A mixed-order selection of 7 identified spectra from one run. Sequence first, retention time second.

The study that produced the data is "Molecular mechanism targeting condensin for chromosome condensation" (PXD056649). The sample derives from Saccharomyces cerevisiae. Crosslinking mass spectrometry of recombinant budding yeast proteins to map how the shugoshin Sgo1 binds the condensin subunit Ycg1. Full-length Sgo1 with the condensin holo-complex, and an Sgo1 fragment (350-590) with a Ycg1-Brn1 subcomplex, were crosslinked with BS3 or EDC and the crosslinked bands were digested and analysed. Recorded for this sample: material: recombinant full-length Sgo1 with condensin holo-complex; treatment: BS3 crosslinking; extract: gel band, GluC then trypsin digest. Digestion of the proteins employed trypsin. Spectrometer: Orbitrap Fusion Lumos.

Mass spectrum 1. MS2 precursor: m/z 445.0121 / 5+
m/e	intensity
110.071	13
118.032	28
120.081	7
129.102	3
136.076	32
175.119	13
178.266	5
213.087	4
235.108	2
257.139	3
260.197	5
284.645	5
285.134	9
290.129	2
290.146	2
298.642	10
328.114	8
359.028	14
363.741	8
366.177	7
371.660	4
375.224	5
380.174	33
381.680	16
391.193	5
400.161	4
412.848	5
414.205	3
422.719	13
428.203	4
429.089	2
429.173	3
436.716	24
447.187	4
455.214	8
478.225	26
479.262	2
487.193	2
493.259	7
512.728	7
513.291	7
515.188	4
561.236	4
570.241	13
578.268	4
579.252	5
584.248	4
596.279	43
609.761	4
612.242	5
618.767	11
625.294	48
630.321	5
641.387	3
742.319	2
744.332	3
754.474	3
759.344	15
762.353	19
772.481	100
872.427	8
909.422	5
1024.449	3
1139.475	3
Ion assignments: 110.071 is imm(H) | 120.081 is imm(F) | 136.076 is imm(Y) | 175.119 is y1 | 213.087 is int(PD) | 235.108 is int(FS) | 257.139 is int(FH-CO) | 285.134 is int(FH) | 290.129 is b5-NH3++ | 290.146 is y2 | 298.642 is b5++ | 328.114 is int(PDD) | 371.660 is b6-NH3++ | 380.174 is b6++ | 381.680 is y6++ | 391.193 is y3 | 400.161 is int(DFH) | 412.848 is y10+++ | 428.203 is b7-NH3++ | 436.716 is b7++ | 455.214 is y7++ | 478.225 is y4 | 493.259 is b8++ | 512.728 is y8++ | 515.188 is int(DDFH) | 561.236 is y9-H2O++ | 570.241 is y9++ | 578.268 is b5-H2O | 579.252 is b5-NH3 | 596.279 is b5 | 609.761 is y10-H2O++ | 612.242 is int(PDDFH) | 618.767 is y10++ | 625.294 is y5 | 742.319 is b6-NH3 | 759.344 is b6 | 762.353 is y6 | 872.427 is b7 | 909.422 is y7 | 1024.449 is y8 | 1139.475 is y9
Putative peptide: KNDTHYLLPDDFHFSTDR
Probability correct: 99%
Retention time: 75.6 min

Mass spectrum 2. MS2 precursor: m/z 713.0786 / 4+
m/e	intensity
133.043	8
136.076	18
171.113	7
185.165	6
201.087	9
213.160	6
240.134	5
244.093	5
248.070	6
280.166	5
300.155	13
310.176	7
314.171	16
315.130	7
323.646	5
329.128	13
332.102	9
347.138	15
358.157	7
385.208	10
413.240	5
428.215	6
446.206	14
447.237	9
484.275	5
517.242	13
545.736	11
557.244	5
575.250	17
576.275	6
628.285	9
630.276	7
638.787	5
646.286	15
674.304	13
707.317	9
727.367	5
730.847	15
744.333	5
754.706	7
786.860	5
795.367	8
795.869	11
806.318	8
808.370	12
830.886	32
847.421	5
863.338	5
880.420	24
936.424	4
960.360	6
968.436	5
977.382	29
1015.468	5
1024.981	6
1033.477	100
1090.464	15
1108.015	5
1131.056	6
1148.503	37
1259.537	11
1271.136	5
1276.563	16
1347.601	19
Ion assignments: 133.043 is a1 | 136.076 is imm(Y) | 171.113 is int(VA) | 185.165 is int(IV-CO) | 201.087 is int(EA) | 213.160 is int(IV) | 244.093 is int(QD) | 248.070 is b2 | 300.155 is int(VEA) | 310.176 is y2 | 314.171 is int(AEL) | 315.130 is int(AQD) | 329.128 is b3-H2O | 332.102 is int(C[+57.0215]GN) | 347.138 is b3 | 385.208 is int(AELA) | 413.240 is int(IVAE) | 428.215 is int(LAQD) | 446.206 is b4 | 447.237 is y3 | 517.242 is y8++ | 557.244 is b5-H2O | 575.250 is b5 | 576.275 is y4 | 630.276 is y10-NH3++ | 638.787 is y10++ | 646.286 is b6 | 674.304 is y11++ | 707.317 is y5 | 730.847 is y12++ | 786.860 is y13-NH3++ | 795.367 is y13++ | 795.869 is y13++ 13C | 806.318 is b7 | 808.370 is y6 | 830.886 is y14++ | 863.338 is b8 | 880.420 is y15++ | 936.424 is y7 | 960.360 is b9-NH3 | 977.382 is b9 | 1015.468 is y8-H2O | 1033.477 is y8 | 1090.464 is b10 | 1148.503 is y9 | 1259.537 is y10-NH3 | 1276.563 is y10 | 1347.601 is y11
Putative peptide: C[+57.0215]SVVEAC[+57.0215]GNIVAELAQDPQTMEHYK
Probability correct: 99%
Retention time: 96.4 min

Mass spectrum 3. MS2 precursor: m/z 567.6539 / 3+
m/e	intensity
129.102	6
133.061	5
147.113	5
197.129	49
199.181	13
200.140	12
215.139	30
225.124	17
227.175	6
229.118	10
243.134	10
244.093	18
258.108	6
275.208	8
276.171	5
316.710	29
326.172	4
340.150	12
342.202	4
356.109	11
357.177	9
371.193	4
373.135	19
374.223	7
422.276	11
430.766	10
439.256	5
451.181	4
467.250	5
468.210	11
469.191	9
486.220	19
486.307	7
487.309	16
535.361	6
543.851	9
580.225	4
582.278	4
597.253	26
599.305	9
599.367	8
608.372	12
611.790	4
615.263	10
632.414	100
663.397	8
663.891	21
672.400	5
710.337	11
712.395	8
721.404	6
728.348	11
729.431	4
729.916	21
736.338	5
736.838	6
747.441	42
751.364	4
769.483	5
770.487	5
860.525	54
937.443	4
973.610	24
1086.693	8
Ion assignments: 129.102 is y1-H2O | 147.113 is y1 | 199.181 is int(LI-CO) | 215.139 is a2 | 225.124 is b2-H2O | 227.175 is int(LI) | 229.118 is int(LD) | 243.134 is b2 | 244.093 is int(DQ) | 258.108 is int(QE) | 275.208 is y2 | 276.171 is int(FK) | 316.710 is y5++ | 326.172 is int(IDP) | 340.150 is b3-H2O | 342.202 is int(IID) | 357.177 is int(LDQ) | 371.193 is int(QEL) | 373.135 is int(DQE) | 374.223 is y6++ | 422.276 is y3 | 430.766 is y7++ | 439.256 is int(IIDP) | 468.210 is b4-H2O | 469.191 is b4-NH3 | 486.220 is b4 | 486.307 is int(PLFK) | 487.309 is y8++ | 535.361 is y4 | 543.851 is y9++ | 597.253 is b5-H2O | 599.367 is y10-H2O++ | 608.372 is y10++ | 615.263 is b5 | 632.414 is y5 | 663.397 is y11-H2O++ | 663.891 is y11-NH3++ | 672.400 is y11++ | 710.337 is b6-H2O | 721.404 is y12-NH3++ | 728.348 is b6 | 729.431 is y6-H2O | 729.916 is y12++ | 747.441 is y6 | 860.525 is y7 | 973.610 is y8 | 1086.693 is y9
Putative peptide: ELDQELIIDPLFKK
Probability correct: 99%
Retention time: 98.5 min

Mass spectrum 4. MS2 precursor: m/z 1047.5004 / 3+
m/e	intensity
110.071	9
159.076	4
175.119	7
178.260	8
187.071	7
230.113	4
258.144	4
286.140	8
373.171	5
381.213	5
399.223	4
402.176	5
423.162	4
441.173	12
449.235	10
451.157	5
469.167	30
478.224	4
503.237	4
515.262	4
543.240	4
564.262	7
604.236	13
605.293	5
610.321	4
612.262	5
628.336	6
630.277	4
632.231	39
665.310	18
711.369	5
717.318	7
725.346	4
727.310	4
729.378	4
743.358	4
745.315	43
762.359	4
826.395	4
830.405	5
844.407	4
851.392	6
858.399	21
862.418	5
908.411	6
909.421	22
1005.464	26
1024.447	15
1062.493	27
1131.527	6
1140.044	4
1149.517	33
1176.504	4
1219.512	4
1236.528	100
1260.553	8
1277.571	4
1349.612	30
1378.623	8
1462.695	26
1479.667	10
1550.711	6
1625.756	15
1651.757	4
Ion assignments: 159.076 is a2 | 187.071 is b2 | 258.144 is a3 | 286.140 is b3 | 373.171 is b4 | 399.223 is int(SLTP) | 449.235 is y4 | 503.237 is y9++ | 543.240 is b6-H2O | 564.262 is y5 | 630.277 is b7-H2O | 665.310 is y6 | 743.358 is b8-H2O | 844.407 is b9-H2O | 851.392 is y7 | 862.418 is b9 | 908.411 is y8 | 1005.464 is y9 | 1062.493 is y10 | 1140.044 is y22++ | 1149.517 is y11 | 1260.553 is y12-NH3 | 1277.571 is y12 | 1378.623 is y13 | 1479.667 is y14 | 1550.711 is y15 | 1651.757 is y16
Putative peptide: DAVSSTSLTPSLTTQTATTQSGPGWTDSSQK
Probability correct: 99%
Retention time: 89.4 min

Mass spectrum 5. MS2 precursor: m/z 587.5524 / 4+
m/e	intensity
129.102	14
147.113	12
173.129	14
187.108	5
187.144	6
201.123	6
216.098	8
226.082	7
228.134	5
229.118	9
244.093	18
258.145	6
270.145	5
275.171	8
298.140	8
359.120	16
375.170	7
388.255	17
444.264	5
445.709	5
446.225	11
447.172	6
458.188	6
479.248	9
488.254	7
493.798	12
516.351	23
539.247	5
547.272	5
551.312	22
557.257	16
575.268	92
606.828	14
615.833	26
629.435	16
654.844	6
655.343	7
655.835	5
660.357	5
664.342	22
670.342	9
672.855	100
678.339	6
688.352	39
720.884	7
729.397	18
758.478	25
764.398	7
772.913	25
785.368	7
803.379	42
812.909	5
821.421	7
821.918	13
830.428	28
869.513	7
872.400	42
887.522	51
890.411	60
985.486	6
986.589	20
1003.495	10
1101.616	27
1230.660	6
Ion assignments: 129.102 is y1-H2O | 147.113 is y1 | 173.129 is int(SL-CO) | 201.123 is int(SL) | 216.098 is int(NE-CO) | 226.082 is int(NE-H2O) | 228.134 is int(LN) | 229.118 is int(ID) | 244.093 is int(NE) | 258.145 is y2-NH3 | 275.171 is y2 | 359.120 is int(NED) | 388.255 is y3 | 444.264 is y7++ | 445.709 is b8++ | 446.225 is b4 | 447.172 is int(TSEE) | 458.188 is int(NEDV) | 493.798 is y8++ | 516.351 is y4 | 547.272 is a5 | 551.312 is y9++ | 557.257 is b5-H2O | 575.268 is b5 | 606.828 is y10-H2O++ | 615.833 is y10++ | 629.435 is y5 | 660.357 is a6 | 664.342 is y11-NH3++ | 670.342 is b6-H2O | 672.855 is y11++ | 688.352 is b6 | 720.884 is y12-NH3++ | 729.397 is y12++ | 758.478 is y6 | 764.398 is y13-NH3++ | 772.913 is y13++ | 785.368 is b7-H2O | 803.379 is b7 | 821.421 is y14-H2O++ | 821.918 is y14-NH3++ | 830.428 is y14++ | 869.513 is y7-H2O | 872.400 is b8-H2O | 887.522 is y7 | 890.411 is b8 | 985.486 is b9-H2O | 986.589 is y8 | 1003.495 is b9 | 1101.616 is y9 | 1230.660 is y10
Putative peptide: KTSEEIDSLNEDVEEIKLQK
Probability correct: 99%
Retention time: 76.2 min

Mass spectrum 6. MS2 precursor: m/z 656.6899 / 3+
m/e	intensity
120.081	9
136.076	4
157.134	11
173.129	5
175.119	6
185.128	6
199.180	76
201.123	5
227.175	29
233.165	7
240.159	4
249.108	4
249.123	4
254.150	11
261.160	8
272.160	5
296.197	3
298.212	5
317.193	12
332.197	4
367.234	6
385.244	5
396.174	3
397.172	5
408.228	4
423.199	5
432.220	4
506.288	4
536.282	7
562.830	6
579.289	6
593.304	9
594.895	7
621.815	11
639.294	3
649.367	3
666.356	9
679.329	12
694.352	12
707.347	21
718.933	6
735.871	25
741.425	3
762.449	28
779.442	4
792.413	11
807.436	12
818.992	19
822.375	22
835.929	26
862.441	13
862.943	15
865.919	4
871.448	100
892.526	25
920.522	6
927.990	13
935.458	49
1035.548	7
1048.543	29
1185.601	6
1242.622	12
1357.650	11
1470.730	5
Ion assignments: 120.081 is imm(F) | 157.134 is int(IA-CO) | 173.129 is int(SI-CO) | 175.119 is y1 | 185.128 is int(IA) | 199.180 is a2 | 201.123 is int(SI) | 227.175 is b2 | 254.150 is int(IAS-H2O) | 272.160 is int(IAS) | 298.212 is b3 | 317.193 is y3 | 367.234 is b4-H2O | 385.244 is b4 | 423.199 is int(LDGH) | 432.220 is y4 | 579.289 is y5 | 593.304 is y10++ | 621.815 is y11++ | 679.329 is y12++ | 707.347 is y6 | 735.871 is y13++ | 792.413 is y14++ | 822.375 is y7 | 835.929 is y15++ | 862.441 is y16-H2O++ | 862.943 is y16-H2O++ 13C | 871.448 is y16++ | 892.526 is a9 | 920.522 is b9 | 927.990 is y17++ | 935.458 is y8 | 1048.543 is y9 | 1185.601 is y10 | 1242.622 is y11 | 1357.650 is y12 | 1470.730 is y13
Putative peptide: IIASILDGHILDQFDAAR
Probability correct: 99%
Retention time: 106.4 min

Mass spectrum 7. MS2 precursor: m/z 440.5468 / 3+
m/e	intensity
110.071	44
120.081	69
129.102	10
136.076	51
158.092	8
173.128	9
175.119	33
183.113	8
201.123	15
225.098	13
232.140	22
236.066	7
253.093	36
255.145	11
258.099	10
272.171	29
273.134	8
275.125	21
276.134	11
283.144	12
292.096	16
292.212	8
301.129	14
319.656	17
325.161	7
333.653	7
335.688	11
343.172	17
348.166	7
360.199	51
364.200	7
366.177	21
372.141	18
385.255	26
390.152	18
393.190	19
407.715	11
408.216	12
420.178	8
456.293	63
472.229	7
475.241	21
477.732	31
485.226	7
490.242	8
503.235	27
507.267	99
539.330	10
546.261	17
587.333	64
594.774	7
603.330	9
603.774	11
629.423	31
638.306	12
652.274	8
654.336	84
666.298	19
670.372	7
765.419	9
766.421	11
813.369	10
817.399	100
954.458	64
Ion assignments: 110.071 is imm(H) | 120.081 is imm(F) | 136.076 is imm(Y) | 158.092 is y1-NH3 | 175.119 is y1 | 201.123 is a2 | 225.098 is int(DH-CO) | 232.140 is y2 | 253.093 is int(DH) | 273.134 is int(HY-CO) | 275.125 is int(HH) | 276.134 is int(FQ) | 301.129 is int(HY) | 333.653 is b5++ | 343.172 is y3-NH3 | 348.166 is b3-H2O | 360.199 is y3 | 366.177 is b3 | 390.152 is int(DHH) | 475.241 is a4 | 477.732 is y7++ | 485.226 is b4-H2O | 490.242 is y4-NH3 | 503.235 is b4 | 507.267 is y4 | 546.261 is y8++ | 594.774 is y9-H2O++ | 603.774 is y9++ | 638.306 is a5 | 654.336 is y5 | 666.298 is b5 | 813.369 is b6 | 817.399 is y6 | 954.458 is y7
Putative peptide: LDHHYFFQGR
Probability correct: 99%
Retention time: 53.9 min